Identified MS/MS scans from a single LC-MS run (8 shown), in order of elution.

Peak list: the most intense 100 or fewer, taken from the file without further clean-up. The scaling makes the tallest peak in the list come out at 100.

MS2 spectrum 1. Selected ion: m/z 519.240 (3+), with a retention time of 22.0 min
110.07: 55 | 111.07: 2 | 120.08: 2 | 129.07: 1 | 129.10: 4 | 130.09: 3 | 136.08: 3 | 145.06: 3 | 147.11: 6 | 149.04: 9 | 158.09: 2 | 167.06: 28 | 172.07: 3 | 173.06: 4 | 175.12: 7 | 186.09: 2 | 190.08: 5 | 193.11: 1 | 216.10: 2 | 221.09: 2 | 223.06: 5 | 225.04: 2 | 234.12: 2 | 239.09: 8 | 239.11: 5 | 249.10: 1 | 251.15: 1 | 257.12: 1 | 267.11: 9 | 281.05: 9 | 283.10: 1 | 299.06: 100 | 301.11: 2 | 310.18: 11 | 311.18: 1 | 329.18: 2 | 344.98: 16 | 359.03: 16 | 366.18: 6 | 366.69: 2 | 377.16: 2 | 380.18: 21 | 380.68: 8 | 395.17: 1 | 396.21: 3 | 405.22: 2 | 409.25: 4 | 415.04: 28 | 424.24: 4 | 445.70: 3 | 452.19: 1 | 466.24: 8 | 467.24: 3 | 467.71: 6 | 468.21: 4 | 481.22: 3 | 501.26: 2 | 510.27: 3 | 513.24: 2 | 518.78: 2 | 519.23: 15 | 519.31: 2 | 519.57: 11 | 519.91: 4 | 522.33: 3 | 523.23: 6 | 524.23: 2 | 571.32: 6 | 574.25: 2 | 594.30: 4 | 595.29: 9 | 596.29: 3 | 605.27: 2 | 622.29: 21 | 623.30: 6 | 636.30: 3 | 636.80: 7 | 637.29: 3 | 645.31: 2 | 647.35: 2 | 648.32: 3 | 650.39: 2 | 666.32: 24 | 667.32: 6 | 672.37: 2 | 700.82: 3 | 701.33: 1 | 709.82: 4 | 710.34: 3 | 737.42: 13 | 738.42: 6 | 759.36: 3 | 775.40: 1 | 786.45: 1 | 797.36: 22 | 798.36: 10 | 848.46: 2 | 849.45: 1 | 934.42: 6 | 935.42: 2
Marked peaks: 175.12 [y1 +R] | 466.24 [y4 +GYA] | 595.29 [y5 +E] | 666.32 [y6 +A] | 797.36 [y7 +M] | 934.42 [y8 +H] | 467.71 [y8^2] | 645.31 [y12^2] | 709.82 [y13^2 +E] | 267.11 [b2 +HE] | 395.17 [b3 +Q] | 452.19 [b4 +G] | 523.23 [b5 +A] | 622.29 [b6 +V] | 759.36 [b7 +H] | 380.18 [b7^2] | 445.70 [b8^2 +M] | 481.22 [b9^2 +A] | 574.25 [b11^2 +EG] | 158.09 [y1-NH3] | 636.30 [y12-H2O^2] | 636.80 [y12-NH3^2] | 700.82 [y13-H2O^2] | 249.10 [b2-H2O] | 377.16 [b3-H2O] | 605.27 [b6-NH3] | 239.11 [a2] | 594.30 [a6] | 513.24 [prec-H2O^3] | 129.07 [internal GA] | 186.09 [internal QG] | 257.12 [internal QGA] | 110.07 [immonium H] | 136.08 [immonium Y] | 111.07 [immonium H+i] | 380.68 [b7^2+i] | 468.21 [y8^2+i] | 524.23 [b5+i] | 596.29 [y5+i] | 623.30 [b6+i] | 637.29 [y12-NH3^2+i] | 667.32 [y6+i] | 701.33 [y13-H2O^2+i] | 798.36 [y7+i] | 935.42 [y8+i]
Proposed peptides:
* HEQGAVHMAEGYAR, 99%
Modifications: none
Source protein: Acetolactate synthase (Pden_2169, A1B417)

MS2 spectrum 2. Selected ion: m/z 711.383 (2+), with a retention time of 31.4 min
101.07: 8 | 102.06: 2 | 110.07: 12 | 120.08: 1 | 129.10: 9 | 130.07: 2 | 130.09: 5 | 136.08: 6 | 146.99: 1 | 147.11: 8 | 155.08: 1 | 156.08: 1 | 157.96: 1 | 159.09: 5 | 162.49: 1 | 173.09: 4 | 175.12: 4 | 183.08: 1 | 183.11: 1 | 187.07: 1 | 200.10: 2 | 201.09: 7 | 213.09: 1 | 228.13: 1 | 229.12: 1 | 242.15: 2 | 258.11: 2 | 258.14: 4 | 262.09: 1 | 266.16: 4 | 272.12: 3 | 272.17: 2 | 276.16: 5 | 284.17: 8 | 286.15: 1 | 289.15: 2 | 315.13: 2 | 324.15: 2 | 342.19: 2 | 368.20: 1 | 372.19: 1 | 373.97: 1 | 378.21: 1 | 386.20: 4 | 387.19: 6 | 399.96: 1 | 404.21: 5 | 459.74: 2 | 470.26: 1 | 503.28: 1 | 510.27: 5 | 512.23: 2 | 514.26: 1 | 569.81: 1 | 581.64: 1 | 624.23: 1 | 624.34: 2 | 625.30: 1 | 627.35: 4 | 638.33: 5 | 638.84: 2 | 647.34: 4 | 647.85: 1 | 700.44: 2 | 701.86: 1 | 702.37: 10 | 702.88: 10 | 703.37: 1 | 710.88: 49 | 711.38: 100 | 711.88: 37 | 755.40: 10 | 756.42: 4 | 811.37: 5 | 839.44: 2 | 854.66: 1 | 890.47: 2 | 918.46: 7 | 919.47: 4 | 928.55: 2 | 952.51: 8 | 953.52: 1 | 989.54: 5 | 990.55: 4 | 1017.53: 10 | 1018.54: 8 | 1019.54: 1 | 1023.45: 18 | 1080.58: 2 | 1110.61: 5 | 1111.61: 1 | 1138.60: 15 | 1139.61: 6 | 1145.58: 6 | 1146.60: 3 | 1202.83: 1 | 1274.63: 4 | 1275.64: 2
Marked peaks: 147.11 [y1 +K] | 276.16 [y2 +E] | 404.21 [y3 +Q] | 503.28 [y4 +V] | 286.15 [b2 +RE] | 514.26 [b4 +EV] | 627.35 [b5 +I] | 755.40 [b6 +Q] | 378.21 [b6^2] | 918.46 [b7 +Y] | 459.74 [b7^2] | 1017.53 [b8 +V] | 1145.58 [b9 +Q] | 1274.63 [b10 +E] | 129.10 [y1-H2O] | 130.09 [y1-NH3] | 258.14 [y2-H2O] | 386.20 [y3-H2O] | 387.19 [y3-NH3] | 890.47 [y7-NH3] | 989.54 [y8-NH3] | 701.86 [prec-H2O^2] | 702.37 [prec-NH3^2] | 710.88 [prec^2] | 101.07 [immonium Q] | 102.06 [immonium E] | 136.08 [immonium Y] | 702.88 [prec-NH3^2+i] | 711.38 [prec^2+i] | 711.88 [prec^2+2i] | 919.47 [b7+i] | 1018.54 [b8+i] | 1019.54 [b8+2i] | 1146.60 [b9+i] | 1275.64 [b10+i]
Proposed peptides:
* REEVIQYVQEK selected as M+1, 90%
Modifications: none

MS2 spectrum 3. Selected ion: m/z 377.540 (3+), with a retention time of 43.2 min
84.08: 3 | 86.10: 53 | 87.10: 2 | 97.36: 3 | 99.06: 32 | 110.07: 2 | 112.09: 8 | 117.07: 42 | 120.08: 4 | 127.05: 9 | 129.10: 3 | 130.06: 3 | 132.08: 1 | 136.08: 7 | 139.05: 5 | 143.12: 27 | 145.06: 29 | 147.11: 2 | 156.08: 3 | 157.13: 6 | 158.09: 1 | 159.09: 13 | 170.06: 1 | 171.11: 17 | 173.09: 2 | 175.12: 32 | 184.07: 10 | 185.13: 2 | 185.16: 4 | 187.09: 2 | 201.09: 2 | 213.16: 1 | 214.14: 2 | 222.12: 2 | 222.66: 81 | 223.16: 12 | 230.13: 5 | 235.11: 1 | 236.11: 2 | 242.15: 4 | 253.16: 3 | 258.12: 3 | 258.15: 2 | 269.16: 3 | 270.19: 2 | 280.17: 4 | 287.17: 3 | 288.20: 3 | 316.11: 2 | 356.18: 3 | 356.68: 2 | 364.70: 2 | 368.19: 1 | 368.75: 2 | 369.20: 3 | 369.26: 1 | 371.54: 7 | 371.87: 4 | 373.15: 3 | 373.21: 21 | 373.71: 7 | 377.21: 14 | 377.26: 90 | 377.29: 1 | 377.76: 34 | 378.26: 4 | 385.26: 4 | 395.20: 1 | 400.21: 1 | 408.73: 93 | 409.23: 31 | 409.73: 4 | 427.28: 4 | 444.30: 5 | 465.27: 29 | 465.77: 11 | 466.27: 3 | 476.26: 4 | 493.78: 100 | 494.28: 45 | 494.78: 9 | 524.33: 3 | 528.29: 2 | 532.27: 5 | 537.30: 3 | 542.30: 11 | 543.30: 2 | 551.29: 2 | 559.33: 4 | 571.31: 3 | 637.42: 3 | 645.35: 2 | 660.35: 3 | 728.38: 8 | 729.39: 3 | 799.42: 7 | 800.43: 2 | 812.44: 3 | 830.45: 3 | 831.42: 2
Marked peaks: 175.12 [y1 +R] | 444.30 [y3 +LR] | 222.66 [y3^2] | 559.33 [y4 +D] | 280.17 [y4^2] | 373.21 [y5^2 +W] | 408.73 [y6^2 +A] | 465.27 [y7^2 +L] | 493.78 [y8^2 +G] | 537.30 [y9^2 +S] | 145.06 [b2 +GS] | 158.09 [y1-NH3] | 427.28 [y3-NH3] | 214.14 [y3-NH3^2] | 542.30 [y4-NH3] | 728.38 [y5-NH3] | 364.70 [y5-NH3^2] | 799.42 [y6-NH3] | 400.21 [y6-NH3^2] | 528.29 [y9-H2O^2] | 127.05 [b2-H2O] | 184.07 [b3-H2O] | 368.19 [b5-H2O] | 117.07 [a2] | 371.54 [prec-H2O^3] | 143.12 [internal GL-CO] | 157.13 [internal LA-CO] | 171.11 [internal GL] | 185.13 [internal LA] | 230.13 [internal AW-CO] | 242.15 [internal GLA] | 258.12 [internal AW] | 258.15 [internal SGL] | 270.19 [internal LR] | 373.15 [internal AWD] | 86.10 [immonium L/I] | 112.09 [immonium R-NH3] | 159.09 [immonium W] | 87.10 [immonium L/I+i] | 223.16 [y3^2+i] | 371.87 [prec-H2O^3+i] | 373.71 [y5^2+i] | 409.23 [y6^2+i] | 409.73 [y6^2+2i] | 465.77 [y7^2+i] | 466.27 [y7^2+2i] | 494.28 [y8^2+i] | 494.78 [y8^2+2i] | 543.30 [y4-NH3+i] | 729.39 [y5-NH3+i] | 800.43 [y6-NH3+i]
Proposed peptides:
* GSGLAWDLRR, 99%
Modifications: none
Source protein: NADH-quinone oxidoreductase subunit D (nuoD, A1B495)

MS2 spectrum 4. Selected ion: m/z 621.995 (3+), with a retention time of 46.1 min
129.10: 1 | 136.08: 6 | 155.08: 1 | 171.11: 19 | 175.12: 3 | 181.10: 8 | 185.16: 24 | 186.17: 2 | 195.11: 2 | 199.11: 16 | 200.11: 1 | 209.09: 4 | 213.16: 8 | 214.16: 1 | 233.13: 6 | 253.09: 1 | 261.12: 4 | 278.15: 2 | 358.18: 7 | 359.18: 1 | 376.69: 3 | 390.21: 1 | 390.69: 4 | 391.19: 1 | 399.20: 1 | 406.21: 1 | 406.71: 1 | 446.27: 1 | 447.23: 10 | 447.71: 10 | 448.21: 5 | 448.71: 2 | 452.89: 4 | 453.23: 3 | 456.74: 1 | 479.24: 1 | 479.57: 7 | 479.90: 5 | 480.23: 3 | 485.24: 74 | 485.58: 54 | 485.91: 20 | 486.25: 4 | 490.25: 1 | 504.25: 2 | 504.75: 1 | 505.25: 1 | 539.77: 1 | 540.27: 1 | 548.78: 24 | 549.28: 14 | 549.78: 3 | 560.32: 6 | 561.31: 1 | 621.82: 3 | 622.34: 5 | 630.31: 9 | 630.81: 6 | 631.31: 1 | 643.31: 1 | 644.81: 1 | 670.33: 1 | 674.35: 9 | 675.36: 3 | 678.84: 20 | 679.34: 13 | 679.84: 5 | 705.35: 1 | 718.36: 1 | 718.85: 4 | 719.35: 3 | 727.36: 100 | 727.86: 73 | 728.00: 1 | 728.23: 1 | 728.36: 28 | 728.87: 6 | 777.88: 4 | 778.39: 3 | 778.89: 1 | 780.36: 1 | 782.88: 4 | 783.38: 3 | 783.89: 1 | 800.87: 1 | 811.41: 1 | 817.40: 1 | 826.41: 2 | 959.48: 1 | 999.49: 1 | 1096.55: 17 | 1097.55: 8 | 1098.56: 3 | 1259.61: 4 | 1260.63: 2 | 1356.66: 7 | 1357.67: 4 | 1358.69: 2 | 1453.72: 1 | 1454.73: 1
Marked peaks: 175.12 [y1 +R] | 390.21 [y3 +TN] | 447.23 [y4 +G] | 560.32 [y5 +L] | 674.35 [y6 +N] | 811.41 [y7 +H] | 406.21 [y7^2] | 456.74 [y8^2 +T] | 999.49 [y9 +S] | 1096.55 [y10 +P] | 548.78 [y10^2] | 1259.61 [y11 +Y] | 630.31 [y11^2] | 1356.66 [y12 +P] | 678.84 [y12^2] | 1453.72 [y13 +P] | 727.36 [y13^2] | 777.88 [y14^2 +T] | 826.41 [y15^2 +P] | 213.16 [b2 +VL] | 670.33 [y12-NH3^2] | 718.36 [y13-H2O^2] | 718.85 [y13-NH3^2] | 817.40 [y15-H2O^2] | 185.16 [a2] | 171.11 [internal LG] | 181.10 [internal PT-H2O] | 195.11 [internal PP] | 199.11 [internal PT] | 233.13 [internal PY-CO] | 261.12 [internal PY] | 358.18 [internal PPY] | 643.31 [internal PPYPST] | 136.08 [immonium Y] | 186.17 [a2+i] | 200.11 [internal PT+i] | 214.16 [b2+i] | 359.18 [internal PPY+i] | 406.71 [y7^2+i] | 549.28 [y10^2+i] | 549.78 [y10^2+2i] | 561.31 [y5+i] | 630.81 [y11^2+i] | 631.31 [y11^2+2i] | 675.36 [y6+i] | 679.34 [y12^2+i] | 679.84 [y12^2+2i] | 719.35 [y13-NH3^2+i] | 727.86 [y13^2+i] | 728.36 [y13^2+2i] | 728.87 [y13^2+3i] | 778.39 [y14^2+i] | 778.89 [y14^2+2i] | 1097.55 [y10+i] | 1098.56 [y10+2i] | 1357.67 [y12+i] | 1454.73 [y13+i]
Proposed peptides:
* VLPTPPYPSTHNLGTNR, 99%
Modifications: none
Source protein: Glucose-methanol-choline oxidoreductase (Pden_4710, A1BB77)

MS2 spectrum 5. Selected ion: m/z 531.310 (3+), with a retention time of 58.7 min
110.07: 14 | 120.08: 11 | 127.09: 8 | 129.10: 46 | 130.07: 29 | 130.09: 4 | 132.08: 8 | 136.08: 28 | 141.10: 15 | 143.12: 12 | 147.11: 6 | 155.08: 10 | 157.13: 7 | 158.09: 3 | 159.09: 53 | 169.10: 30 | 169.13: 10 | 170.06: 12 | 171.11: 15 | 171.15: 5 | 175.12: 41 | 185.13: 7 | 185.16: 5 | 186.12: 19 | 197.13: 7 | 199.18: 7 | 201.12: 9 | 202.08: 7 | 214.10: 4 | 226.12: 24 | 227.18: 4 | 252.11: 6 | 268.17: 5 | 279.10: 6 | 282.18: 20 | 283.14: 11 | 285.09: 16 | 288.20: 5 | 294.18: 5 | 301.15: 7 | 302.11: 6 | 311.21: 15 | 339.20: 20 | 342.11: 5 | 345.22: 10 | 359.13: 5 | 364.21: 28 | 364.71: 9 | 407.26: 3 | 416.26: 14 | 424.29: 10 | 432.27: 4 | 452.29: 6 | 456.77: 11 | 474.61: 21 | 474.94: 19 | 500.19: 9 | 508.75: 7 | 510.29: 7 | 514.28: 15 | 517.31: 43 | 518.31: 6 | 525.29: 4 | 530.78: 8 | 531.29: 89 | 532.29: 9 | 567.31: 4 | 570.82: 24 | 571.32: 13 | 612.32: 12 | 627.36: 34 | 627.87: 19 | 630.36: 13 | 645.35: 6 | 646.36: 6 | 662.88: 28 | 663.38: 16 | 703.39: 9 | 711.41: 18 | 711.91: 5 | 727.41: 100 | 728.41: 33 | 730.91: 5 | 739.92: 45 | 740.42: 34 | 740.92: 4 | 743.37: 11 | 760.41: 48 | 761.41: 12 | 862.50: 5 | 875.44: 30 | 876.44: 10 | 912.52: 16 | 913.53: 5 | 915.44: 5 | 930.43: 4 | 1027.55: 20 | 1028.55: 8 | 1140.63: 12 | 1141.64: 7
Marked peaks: 175.12 [y1 +R] | 630.36 [y6] | 727.41 [y7 +P] | 364.21 [y7^2] | 912.52 [y9 +GK] | 456.77 [y9^2] | 1027.55 [y10 +D] | 514.28 [y10^2] | 1140.63 [y11 +L] | 570.82 [y11^2] | 627.36 [y12^2 +L] | 662.88 [y13^2 +A] | 711.41 [y14^2 +P] | 474.61 [y14^3] | 739.92 [y15^2 +G] | 171.11 [b2 +IG] | 268.17 [b3 +P] | 339.20 [b4 +A] | 452.29 [b5 +L] | 158.09 [y1-NH3] | 730.91 [y15-H2O^2] | 143.12 [a2] | 311.21 [a4] | 424.29 [a5] | 226.12 [internal GPA] | 282.18 [internal PAL] | 301.15 [internal DGK] | 510.29 [internal PALLD] | 567.31 [internal PALLDG] | 364.71 [y7^2+i] | 474.94 [y14^3+i] | 571.32 [y11^2+i] | 627.87 [y12^2+i] | 663.38 [y13^2+i] | 711.91 [y14^2+i] | 728.41 [y7+i] | 740.42 [y15^2+i] | 740.92 [y15^2+2i] | 913.53 [y9+i] | 1028.55 [y10+i] | 1141.64 [y11+i]
Proposed peptides:
* IGPALLDGKPVGALDR, 99%
Modifications: none
Source protein: AMP-dependent synthetase and ligase (Pden_0048, A1AY21)

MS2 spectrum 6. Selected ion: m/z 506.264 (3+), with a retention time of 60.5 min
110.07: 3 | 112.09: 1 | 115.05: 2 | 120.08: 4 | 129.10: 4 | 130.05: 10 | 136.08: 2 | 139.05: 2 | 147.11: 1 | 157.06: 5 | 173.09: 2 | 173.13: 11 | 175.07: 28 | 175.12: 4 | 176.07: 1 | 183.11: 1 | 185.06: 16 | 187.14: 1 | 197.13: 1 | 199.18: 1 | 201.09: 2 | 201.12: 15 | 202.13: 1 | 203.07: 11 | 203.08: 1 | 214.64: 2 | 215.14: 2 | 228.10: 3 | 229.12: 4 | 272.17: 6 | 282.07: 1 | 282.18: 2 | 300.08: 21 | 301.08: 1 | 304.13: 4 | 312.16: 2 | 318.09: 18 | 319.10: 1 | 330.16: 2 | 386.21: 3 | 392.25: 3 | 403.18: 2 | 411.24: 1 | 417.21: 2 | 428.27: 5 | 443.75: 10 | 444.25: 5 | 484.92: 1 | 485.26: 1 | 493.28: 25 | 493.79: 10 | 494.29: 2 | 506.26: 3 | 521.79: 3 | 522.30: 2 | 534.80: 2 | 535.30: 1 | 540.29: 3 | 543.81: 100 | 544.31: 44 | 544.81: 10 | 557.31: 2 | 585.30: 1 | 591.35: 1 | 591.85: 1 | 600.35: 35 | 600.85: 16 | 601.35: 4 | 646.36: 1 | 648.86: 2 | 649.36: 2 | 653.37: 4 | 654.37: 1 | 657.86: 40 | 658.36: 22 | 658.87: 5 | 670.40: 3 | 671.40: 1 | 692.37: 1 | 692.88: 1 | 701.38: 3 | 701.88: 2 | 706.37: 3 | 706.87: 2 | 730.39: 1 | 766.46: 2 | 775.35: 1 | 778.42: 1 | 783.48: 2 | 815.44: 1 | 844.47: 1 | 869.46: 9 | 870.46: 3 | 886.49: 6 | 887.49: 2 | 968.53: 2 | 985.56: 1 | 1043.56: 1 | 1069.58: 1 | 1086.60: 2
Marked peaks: 175.12 [y1 +R] | 272.17 [y2 +P] | 428.27 [y3 +R] | 214.64 [y3^2] | 557.31 [y4 +E] | 670.40 [y5 +L] | 783.48 [y6 +I] | 392.25 [y6^2] | 886.49 [y7 +C] | 443.75 [y7^2] | 985.56 [y8 +V] | 493.28 [y8^2] | 1086.60 [y9 +T] | 543.81 [y9^2] | 600.35 [y10^2 +I] | 657.86 [y11^2 +D] | 701.38 [y12^2 +S] | 203.07 [b2 +DS] | 318.09 [b3 +D] | 411.24 [y3-NH3] | 540.29 [y4-NH3] | 653.37 [y5-NH3] | 766.46 [y6-NH3] | 869.46 [y7-NH3] | 968.53 [y8-NH3] | 1069.58 [y9-NH3] | 534.80 [y9-H2O^2] | 535.30 [y9-NH3^2] | 591.35 [y10-H2O^2] | 648.86 [y11-H2O^2] | 692.37 [y12-H2O^2] | 185.06 [b2-H2O] | 300.08 [b3-H2O] | 175.07 [a2] | 506.26 [prec^3] | 173.13 [internal TV-CO] | 183.11 [internal TV-H2O] | 187.14 [internal IT-CO] | 197.13 [internal IT-H2O] | 201.12 [internal TV] | 203.08 [internal VC] | 215.14 [internal IT] | 229.12 [internal DI] | 304.13 [internal TVC] | 312.16 [internal DIT-H2O] | 330.16 [internal DIT] | 417.21 [internal ITVC] | 112.09 [immonium R-NH3] | 176.07 [a2+i] | 202.13 [internal TV+i] | 301.08 [b3-H2O+i] | 319.10 [b3+i] | 444.25 [y7^2+i] | 493.79 [y8^2+i] | 494.29 [y8^2+2i] | 544.31 [y9^2+i] | 544.81 [y9^2+2i] | 591.85 [y10-H2O^2+i] | 600.85 [y10^2+i] | 601.35 [y10^2+2i] | 649.36 [y11-H2O^2+i] | 654.37 [y5-NH3+i] | 658.36 [y11^2+i] | 658.87 [y11^2+2i] | 671.40 [y5+i] | 692.88 [y12-H2O^2+i] | 701.88 [y12^2+i] | 870.46 [y7-NH3+i] | 887.49 [y7+i]
Proposed peptides:
* DSDITVCILERPR, 90%
Source protein: Fructose-1,6-bisphosphatase (Pden_1876, A1B377)

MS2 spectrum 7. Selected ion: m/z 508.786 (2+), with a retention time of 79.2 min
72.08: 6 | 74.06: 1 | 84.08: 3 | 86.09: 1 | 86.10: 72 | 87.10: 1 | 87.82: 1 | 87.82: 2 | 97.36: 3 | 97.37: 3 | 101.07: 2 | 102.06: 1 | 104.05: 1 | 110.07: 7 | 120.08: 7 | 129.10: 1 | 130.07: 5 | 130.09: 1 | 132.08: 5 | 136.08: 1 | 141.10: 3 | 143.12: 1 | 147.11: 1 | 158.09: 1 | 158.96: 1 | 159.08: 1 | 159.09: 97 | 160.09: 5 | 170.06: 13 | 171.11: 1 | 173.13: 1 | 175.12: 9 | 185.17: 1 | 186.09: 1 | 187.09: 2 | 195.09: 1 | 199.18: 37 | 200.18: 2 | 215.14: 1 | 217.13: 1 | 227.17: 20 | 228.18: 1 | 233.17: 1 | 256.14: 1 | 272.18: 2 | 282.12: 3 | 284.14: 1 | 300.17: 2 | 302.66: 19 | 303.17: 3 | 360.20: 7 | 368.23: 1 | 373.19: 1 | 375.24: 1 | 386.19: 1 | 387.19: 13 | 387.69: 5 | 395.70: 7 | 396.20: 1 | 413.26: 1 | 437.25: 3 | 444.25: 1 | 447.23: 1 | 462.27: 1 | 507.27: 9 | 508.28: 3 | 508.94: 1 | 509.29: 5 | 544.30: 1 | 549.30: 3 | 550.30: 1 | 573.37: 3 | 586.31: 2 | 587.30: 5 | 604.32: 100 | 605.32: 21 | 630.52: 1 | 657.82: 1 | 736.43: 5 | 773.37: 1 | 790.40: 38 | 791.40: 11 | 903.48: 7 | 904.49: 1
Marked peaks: 175.12 [y1 +R] | 360.20 [y3 +GQ] | 604.32 [y5 +PF] | 302.66 [y5^2] | 790.40 [y6 +W] | 395.70 [y6^2] | 903.48 [y7 +L] | 227.17 [b2 +IL] | 413.26 [b3 +W] | 158.09 [y1-NH3] | 587.30 [y5-NH3] | 773.37 [y6-NH3] | 387.19 [y6-NH3^2] | 199.18 [a2] | 186.09 [internal GQ] | 256.14 [internal WP-CO] | 272.18 [internal LW-CO] | 284.14 [internal WP] | 300.17 [internal LW] | 86.10 [immonium L/I] | 101.07 [immonium Q] | 120.08 [immonium F] | 159.09 [immonium W] | 87.10 [immonium L/I+i] | 160.09 [immonium W+i] | 200.18 [a2+i] | 228.18 [b2+i] | 303.17 [y5^2+i] | 387.69 [y6-NH3^2+i] | 396.20 [y6^2+i] | 605.32 [y5+i] | 791.40 [y6+i] | 904.49 [y7+i]
Proposed peptides:
* ILWPFGQR, 99%
Modifications: none
Source protein: Cytochrome B561 (Pden_1745, A1B2U8)

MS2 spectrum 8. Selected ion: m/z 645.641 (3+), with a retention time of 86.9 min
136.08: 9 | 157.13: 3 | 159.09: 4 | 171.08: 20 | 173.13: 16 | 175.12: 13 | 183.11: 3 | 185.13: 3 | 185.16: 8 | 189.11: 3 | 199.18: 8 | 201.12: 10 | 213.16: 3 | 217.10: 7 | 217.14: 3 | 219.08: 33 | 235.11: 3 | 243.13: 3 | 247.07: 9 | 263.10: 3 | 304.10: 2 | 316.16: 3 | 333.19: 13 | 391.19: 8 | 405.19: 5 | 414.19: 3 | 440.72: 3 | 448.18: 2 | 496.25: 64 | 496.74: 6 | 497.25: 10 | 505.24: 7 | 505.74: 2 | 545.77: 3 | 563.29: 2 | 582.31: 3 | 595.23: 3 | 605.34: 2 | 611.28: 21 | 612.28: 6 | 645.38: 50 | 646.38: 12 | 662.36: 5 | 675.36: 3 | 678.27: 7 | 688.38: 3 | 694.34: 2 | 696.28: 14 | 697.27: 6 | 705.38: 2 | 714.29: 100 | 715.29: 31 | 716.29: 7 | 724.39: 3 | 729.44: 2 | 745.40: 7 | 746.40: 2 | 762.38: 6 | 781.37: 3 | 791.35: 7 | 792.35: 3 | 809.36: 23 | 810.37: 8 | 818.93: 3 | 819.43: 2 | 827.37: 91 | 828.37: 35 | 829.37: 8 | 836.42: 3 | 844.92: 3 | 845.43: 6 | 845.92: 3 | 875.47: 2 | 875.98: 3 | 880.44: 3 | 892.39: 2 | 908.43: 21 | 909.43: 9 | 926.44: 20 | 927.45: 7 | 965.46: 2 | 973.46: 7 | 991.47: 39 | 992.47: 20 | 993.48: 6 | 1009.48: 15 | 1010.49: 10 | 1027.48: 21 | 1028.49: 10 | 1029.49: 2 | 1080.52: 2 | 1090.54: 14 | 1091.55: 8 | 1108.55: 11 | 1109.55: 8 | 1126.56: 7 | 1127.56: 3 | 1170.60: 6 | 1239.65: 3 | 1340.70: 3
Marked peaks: 175.12 [y1 +R] | 333.19 [y3 +GT] | 496.25 [y4 +Y] | 611.28 [y5 +D] | 714.29 [y6 +C] | 827.37 [y7 +L] | 414.19 [y7^2] | 926.44 [y8 +V] | 1027.48 [y9 +T] | 1126.56 [y10 +V] | 1239.65 [y11 +I] | 1340.70 [y12 +T] | 844.92 [y16^2] | 247.07 [b2 +DM] | 304.10 [b3 +G] | 595.23 [b6 +PGH] | 696.28 [b7 +T] | 809.36 [b8 +I] | 405.19 [b8^2] | 908.43 [b9 +V] | 1009.48 [b10 +T] | 505.24 [b10^2] | 1108.55 [b11 +V] | 316.16 [y3-NH3] | 836.42 [y16-NH3^2] | 678.27 [b7-H2O] | 791.35 [b8-H2O] | 991.47 [b10-H2O] | 1090.54 [b11-H2O] | 545.77 [b11-H2O^2] | 219.08 [a2] | 781.37 [a8] | 880.44 [a9] | 173.13 [internal VT-CO] | 183.11 [internal VT-H2O] | 185.16 [internal IV-CO] | 189.11 [internal LC-CO] | 201.12 [internal VT] | 213.16 [internal IV] | 217.10 [internal LC] | 605.34 [internal PGHTIV] | 136.08 [immonium Y] | 497.25 [y4+i] | 505.74 [b10^2+i] | 612.28 [y5+i] | 697.27 [b7+i] | 715.29 [y6+i] | 792.35 [b8-H2O+i] | 810.37 [b8+i] | 828.37 [y7+i] | 829.37 [y7+2i] | 845.43 [y16^2+i] | 909.43 [b9+i] | 927.45 [y8+i] | 992.47 [b10-H2O+i] | 993.48 [b10-H2O+2i] | 1010.49 [b10+i] | 1028.49 [y9+i] | 1029.49 [y9+2i] | 1091.55 [b11-H2O+i] | 1109.55 [b11+i] | 1127.56 [y10+i]
Proposed peptides:
* DMGPGHTIVTVLCDYGTR, 90%
Source protein: Pyridoxal-5'-phosphate-dependent enzyme, beta subunit (Pden_3861, A1B8T3)

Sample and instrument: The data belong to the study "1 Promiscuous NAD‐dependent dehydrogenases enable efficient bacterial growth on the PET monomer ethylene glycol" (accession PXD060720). Sample: Paracoccus denitrificans SD1. The study asks which enzymes let Paracoccus denitrificans grow on the PET monomer ethylene glycol. Label-free whole-cell proteomics compared cells grown on ethylene glycol with cells grown on glyoxylate, and also profiled laboratory-evolved strains grown on ethylene glycol. Sample conditions: material: cells. Proteolysis was carried out with trypsin. Data were collected with HCD fragmentation on Orbitrap Exploris 480.